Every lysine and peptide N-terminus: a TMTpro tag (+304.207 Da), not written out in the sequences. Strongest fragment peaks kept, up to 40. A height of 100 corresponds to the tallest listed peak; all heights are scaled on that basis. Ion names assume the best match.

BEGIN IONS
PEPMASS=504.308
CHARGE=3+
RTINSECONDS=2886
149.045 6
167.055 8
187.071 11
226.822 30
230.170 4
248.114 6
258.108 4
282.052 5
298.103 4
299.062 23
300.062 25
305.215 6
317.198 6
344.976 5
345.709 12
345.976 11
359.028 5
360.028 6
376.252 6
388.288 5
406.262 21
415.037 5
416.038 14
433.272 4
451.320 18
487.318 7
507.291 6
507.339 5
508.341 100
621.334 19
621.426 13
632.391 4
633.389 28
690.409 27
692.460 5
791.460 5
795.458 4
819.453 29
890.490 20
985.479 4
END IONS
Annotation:
int GE: 187.071
int GEA: 258.108
tag ion: 305.215
b1: 406.262
y1: 451.320
b2-H2O: 487.318
y2: 508.341
y3: 621.426
b3: 633.389
b4: 690.409
y4: 692.460
a5: 791.460
b5: 819.453
b6: 890.490
Peptide: TVQGEAIGK
Conf.: high
Could also be: none in contention
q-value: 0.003
From protein: Malate dehydrogenase (mdh, P61973)

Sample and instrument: Digestion protease: trypsin. Recorded on Orbitrap Fusion Lumos.